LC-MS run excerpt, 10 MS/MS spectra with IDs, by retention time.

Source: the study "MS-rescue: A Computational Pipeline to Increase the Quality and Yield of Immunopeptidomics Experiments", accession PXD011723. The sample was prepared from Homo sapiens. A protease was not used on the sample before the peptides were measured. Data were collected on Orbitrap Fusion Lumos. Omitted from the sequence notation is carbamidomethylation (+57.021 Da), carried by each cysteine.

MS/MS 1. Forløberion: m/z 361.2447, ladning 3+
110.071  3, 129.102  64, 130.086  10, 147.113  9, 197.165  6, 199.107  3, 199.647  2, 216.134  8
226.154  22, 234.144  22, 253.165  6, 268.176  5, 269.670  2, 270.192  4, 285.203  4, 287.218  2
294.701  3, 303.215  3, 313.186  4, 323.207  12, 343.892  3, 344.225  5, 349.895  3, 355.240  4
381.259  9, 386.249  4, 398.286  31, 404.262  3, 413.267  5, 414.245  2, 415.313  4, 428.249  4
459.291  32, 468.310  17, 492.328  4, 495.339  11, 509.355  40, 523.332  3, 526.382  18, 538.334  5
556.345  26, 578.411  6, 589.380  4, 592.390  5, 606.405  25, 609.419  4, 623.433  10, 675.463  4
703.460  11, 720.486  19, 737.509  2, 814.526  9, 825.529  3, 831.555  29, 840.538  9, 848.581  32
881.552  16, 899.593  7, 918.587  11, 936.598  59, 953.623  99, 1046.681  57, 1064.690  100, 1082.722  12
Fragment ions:
129.10,y1-H2O
130.09,y1-NH3
147.11,y1
199.65,b3^2+
216.13,y2-H2O
226.15,internal-KP
234.14,y2
269.67,y5-H2O^2+
270.19,internal-IR
285.20,internal-RK
303.22,b5-H2O^2+
313.19,internal-PKS
323.21,internal-KPP
344.23,y3-H2O
355.24,precursor-H2O^3+
381.26,b3-NH3
398.29,b3
459.29,y4
468.31,b8^2+
495.34,internal-IRKP
509.36,b4-NH3
526.38,b4
538.33,y5-H2O
556.35,y5
606.41,b5-NH3
623.43,b5
703.46,b6-NH3
720.49,b6
831.56,b7-NH3
840.54,y7
848.58,b7
918.59,b8-NH3
936.60,y8-NH3
953.62,y8
Sequence: KIRKPPKSK
Match probability: 99%
Monoisotopic mass: 1080.7131 Da
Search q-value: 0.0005
Protein: Ribonuclease P protein subunit p38 (RPP38, P78345)
Residues whose order the peaks leave open: none

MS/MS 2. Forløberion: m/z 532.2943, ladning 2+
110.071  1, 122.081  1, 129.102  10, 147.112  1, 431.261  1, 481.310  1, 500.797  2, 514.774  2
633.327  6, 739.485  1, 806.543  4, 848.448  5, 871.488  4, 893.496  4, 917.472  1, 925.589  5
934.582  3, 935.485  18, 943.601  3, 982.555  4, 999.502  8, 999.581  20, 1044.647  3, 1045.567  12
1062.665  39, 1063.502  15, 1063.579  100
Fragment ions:
129.10,y1-H2O
147.11,y1
431.26,b4
633.33,y5
848.45,y7
871.49,y8-CH4SO
917.47,b8
935.49,y8
1063.58,precursor
Sequence: KSSKPIM[Oxidation]EK
Match probability: 90%
Monoisotopic mass: 1062.5743 Da
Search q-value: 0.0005
Protein: Transcription factor HES-1 (HES1, Q14469)
Residues whose order the peaks leave open: S3-K4, P5-E8

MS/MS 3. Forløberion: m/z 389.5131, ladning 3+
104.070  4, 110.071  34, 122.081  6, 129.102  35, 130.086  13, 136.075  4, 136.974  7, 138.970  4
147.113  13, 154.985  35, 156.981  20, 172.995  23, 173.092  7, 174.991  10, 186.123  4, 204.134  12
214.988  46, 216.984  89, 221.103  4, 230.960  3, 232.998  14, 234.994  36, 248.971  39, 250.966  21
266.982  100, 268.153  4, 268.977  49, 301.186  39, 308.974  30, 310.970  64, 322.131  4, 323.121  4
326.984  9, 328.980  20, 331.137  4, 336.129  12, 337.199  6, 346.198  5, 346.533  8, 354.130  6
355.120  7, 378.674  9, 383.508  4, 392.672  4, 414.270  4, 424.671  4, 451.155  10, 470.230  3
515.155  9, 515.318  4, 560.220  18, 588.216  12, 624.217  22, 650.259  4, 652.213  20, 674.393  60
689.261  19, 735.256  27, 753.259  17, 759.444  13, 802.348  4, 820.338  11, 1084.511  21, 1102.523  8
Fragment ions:
110.07,Imm-H
129.10,y1-H2O
130.09,y1-NH3
147.11,y1
186.12,y2-H2O
204.13,y2
221.10,b2-CH4SO
301.19,y3
336.13,b3-CH4SO
383.51,precursor-H2O^3+
414.27,y4
424.67,b7-H2O^2+
451.16,b4-CH4SO
515.16,b4
515.32,y5
588.22,b5-CH4SO
624.22,a5
652.21,b5
689.26,b6-CH4SO
735.26,b6-H2O
753.26,b6
802.35,b7-CH4SO
Sequence: HM[Oxidation]DDHTLPGK
Match probability: 99%
Monoisotopic mass: 1165.5186 Da
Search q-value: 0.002
Protein: G/T mismatch-specific thymine DNA glycosylase (TDG, Q13569)
Residues whose order the peaks leave open: H1-D4

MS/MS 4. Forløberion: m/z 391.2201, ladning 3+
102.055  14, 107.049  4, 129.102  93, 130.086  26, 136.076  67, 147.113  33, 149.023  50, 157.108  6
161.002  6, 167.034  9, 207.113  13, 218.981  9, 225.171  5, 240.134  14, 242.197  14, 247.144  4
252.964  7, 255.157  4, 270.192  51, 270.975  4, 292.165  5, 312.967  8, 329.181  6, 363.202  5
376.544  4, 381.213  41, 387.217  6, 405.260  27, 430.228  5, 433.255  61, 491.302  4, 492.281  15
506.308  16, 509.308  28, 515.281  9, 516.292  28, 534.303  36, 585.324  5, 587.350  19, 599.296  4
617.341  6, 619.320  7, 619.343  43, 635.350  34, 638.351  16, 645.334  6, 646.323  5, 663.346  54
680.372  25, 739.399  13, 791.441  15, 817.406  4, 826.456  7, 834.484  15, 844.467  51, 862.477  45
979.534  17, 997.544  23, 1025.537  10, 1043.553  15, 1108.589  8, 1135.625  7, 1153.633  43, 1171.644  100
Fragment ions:
102.06,Imm-E
129.10,y1-H2O
130.09,y1-NH3
136.08,Imm-Y
147.11,y1
242.20,a2
255.16,y4^2+
270.19,b2
292.17,y2-H2O
329.18,internal-EKA
363.20,y3-H2O
381.21,y3
387.22,b6-H2O^2+
405.26,a3
430.23,internal-TEKA
433.26,b3
492.28,y4-NH3
506.31,a4
509.31,y4
516.29,b4-H2O
534.30,b4
635.35,a5
638.35,y5
645.33,b5-H2O
646.32,b5-NH3
663.35,b5
739.40,y6
791.44,b6
834.48,a7
844.47,b7-H2O
862.48,b7
997.54,y8-H2O
1025.54,b8
1171.64,precursor
Sequence: RLYTEKAYK
Match probability: 99%
Monoisotopic mass: 1170.6397 Da
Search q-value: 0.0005
Protein: ATP-dependent RNA helicase DHX15 (DHX15, O43143)
Residues whose order the peaks leave open: R1-L2

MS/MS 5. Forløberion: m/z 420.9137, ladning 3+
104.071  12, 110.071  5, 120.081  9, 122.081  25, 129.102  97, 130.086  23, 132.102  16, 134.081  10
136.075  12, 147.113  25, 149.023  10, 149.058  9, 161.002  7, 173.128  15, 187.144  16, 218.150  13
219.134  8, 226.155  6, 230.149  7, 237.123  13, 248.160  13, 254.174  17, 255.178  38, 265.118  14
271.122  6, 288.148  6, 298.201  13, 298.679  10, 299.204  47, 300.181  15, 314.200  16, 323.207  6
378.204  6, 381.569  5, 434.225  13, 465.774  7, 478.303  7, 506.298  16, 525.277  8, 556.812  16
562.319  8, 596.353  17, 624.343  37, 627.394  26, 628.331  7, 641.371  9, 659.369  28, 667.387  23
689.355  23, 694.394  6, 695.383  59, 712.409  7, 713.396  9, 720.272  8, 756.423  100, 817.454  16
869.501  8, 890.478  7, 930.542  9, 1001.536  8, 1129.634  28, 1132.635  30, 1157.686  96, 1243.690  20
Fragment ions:
132.10,y1
219.13,y2
230.15,b2
465.77,y8^2+
556.81,b10-NH3^2+
689.36,y6
817.45,y7
930.54,y8
1129.63,b10
1132.64,y10
Sequence: KTTLKNREASL
Match probability: 90%
Monoisotopic mass: 1259.7197 Da
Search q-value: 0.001
Protein: Spectrin beta chain, non-erythrocytic 1 (SPTBN1, Q01082)
Residues whose order the peaks leave open: N6-A9
Likely also present: KTYIPPKGETK, 3+, precursor 421.24. Ions: y1 147.11, y2 248.16, y4 434.23, b4 506.30, y5 562.32, y6 659.37, y7 756.42

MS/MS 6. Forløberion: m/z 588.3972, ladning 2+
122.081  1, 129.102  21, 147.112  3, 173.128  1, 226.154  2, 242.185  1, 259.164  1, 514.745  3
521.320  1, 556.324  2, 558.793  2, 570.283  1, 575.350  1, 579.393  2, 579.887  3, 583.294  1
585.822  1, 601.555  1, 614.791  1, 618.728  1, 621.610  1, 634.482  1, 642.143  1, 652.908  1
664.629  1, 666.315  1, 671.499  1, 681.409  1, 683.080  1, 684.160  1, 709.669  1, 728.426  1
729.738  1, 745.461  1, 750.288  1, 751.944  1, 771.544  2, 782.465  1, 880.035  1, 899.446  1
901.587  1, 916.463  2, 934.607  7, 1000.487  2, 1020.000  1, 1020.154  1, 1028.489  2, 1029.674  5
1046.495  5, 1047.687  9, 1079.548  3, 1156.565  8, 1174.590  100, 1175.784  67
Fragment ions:
129.10,y1-H2O
147.11,y1
242.19,b2
575.35,b5
579.39,precursor-H2O^2+
579.89,precursor-NH3^2+
771.54,y7
901.59,b8
934.61,y8
1029.67,b9
1047.69,y9
1175.78,precursor
Sequence: KLYAVKVVKK
Match probability: 90%
Monoisotopic mass: 1174.7802 Da
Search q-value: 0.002
Protein: Serine/threonine-protein kinase greatwall (MASTL, Q96GX5)
Residues whose order the peaks leave open: A4-V5, K6-V8

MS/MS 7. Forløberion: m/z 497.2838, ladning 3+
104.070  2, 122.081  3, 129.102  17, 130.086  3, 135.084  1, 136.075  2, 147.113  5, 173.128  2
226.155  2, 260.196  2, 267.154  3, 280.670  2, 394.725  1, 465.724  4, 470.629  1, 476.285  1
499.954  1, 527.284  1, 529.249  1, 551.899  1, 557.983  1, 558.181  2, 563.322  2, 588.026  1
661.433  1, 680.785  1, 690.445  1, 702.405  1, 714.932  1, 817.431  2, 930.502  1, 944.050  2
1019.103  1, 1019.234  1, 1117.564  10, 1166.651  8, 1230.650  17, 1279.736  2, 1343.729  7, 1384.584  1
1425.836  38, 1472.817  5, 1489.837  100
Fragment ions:
129.10,y1-H2O
130.09,y1-NH3
147.11,y1
260.20,y2
280.67,b4^2+
394.73,b6^2+
702.41,y6
817.43,y7
1117.56,b9
1166.65,b10-CH4SO
1230.65,b10
1279.74,b11-CH4SO
1343.73,b11
1489.84,precursor
Sequence: RM[Oxidation]KKLDEEALLK
Match probability: 99%
Monoisotopic mass: 1488.8334 Da
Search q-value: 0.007
Protein: U4/U6.U5 tri-snRNP-associated protein 1 (SART1, O43290)
Residues whose order the peaks leave open: R1-K4, E7-A9

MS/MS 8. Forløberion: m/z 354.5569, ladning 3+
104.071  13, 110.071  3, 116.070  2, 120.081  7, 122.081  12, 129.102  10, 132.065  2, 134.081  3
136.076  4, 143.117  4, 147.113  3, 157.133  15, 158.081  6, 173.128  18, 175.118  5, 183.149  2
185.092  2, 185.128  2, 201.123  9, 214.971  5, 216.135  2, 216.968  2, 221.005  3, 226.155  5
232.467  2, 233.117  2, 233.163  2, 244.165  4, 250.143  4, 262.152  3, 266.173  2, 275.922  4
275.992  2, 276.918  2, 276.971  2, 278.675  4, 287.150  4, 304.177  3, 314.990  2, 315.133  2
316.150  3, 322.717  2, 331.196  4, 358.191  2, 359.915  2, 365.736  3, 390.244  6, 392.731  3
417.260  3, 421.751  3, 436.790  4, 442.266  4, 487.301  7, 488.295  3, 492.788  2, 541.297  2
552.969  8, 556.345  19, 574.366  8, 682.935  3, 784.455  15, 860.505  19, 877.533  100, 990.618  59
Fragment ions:
120.08,Imm-F
157.13,a2
175.12,y1
185.13,b2
216.14,internal-KS
262.15,y2
304.18,internal-FR
365.74,y6^2+
390.24,y3
417.26,internal-LFR
487.30,y8-NH3^2+
488.30,b4
574.37,y5
860.51,y7-NH3
877.53,y7
990.62,y8
Sequence: ALFRALKSR
Match probability: 99%
Monoisotopic mass: 1060.6505 Da
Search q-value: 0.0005
Protein: Nucleolar protein 58 (NOP58, Q9Y2X3)
Residues whose order the peaks leave open: A5-L6

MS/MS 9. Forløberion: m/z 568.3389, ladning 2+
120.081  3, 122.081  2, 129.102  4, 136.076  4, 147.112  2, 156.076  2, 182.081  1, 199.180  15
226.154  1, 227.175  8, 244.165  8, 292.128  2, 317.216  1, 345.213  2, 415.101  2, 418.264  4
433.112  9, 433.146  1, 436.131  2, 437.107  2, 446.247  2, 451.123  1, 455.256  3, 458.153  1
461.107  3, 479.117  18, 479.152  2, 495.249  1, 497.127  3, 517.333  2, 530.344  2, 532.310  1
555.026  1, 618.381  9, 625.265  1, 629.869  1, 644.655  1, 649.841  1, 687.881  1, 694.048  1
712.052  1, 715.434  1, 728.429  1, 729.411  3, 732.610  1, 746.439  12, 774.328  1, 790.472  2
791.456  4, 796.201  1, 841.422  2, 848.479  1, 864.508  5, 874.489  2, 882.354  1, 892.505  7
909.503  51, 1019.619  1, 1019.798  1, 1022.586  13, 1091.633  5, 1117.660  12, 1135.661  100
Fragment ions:
129.10,y1-H2O
136.08,Imm-Y
147.11,y1
199.18,a2
227.18,b2
317.22,y3
418.26,y4
446.25,y8-H2O^2+
455.26,y8^2+
517.33,y5
618.38,y6
728.43,y7-H2O
729.41,y7-NH3
746.44,y7
909.50,y8
1022.59,y9
Sequence: ILYQTVTGLK
Match probability: 99%
Monoisotopic mass: 1134.6649 Da
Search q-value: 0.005
Protein: Serine/threonine-protein kinase RIO1 (RIOK1, Q9BRS2)
Residues whose order the peaks leave open: G8-L9
Likely also present: RILFFNTPK, 2+, precursor 568.33. Ions: y2 244.17, y3 345.21, b4 530.34, b6 791.46, b7 892.51

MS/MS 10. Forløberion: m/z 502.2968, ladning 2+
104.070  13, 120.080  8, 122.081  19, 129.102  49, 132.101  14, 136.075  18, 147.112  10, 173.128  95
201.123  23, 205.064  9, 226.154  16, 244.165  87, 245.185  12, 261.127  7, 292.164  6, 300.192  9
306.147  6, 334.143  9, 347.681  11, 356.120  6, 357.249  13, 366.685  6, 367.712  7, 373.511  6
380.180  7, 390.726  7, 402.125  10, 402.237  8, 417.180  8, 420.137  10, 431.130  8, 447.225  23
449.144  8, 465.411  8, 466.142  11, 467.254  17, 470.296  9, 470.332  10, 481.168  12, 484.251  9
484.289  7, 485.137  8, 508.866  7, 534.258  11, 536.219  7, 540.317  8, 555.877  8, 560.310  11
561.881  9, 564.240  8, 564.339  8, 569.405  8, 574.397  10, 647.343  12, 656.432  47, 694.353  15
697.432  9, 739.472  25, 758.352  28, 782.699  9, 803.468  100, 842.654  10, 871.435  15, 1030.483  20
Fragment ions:
129.10,y1-H2O
147.11,y1
173.13,a2
201.12,b2
226.15,y2-H2O
244.17,y2
261.13,internal-LM[Oxidation]
300.19,internal-SVL
334.14,internal-M[Oxidation]SV
357.25,y3
402.24,y7^2+
417.18,b4-H2O
447.23,internal-LM[Oxidation]SV
470.30,precursor-CH4SO^2+
470.33,y4
534.26,b5
569.41,y5
647.34,b6
656.43,y6
739.47,y7-CH4SO
803.47,y7
Sequence: SLM[Oxidation]SVLIPK
Match probability: 99%
Monoisotopic mass: 1002.5784 Da
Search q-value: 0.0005
Protein: ORM1-like protein 3 (ORMDL3, Q8N138)
Residues whose order the peaks leave open: S1-L2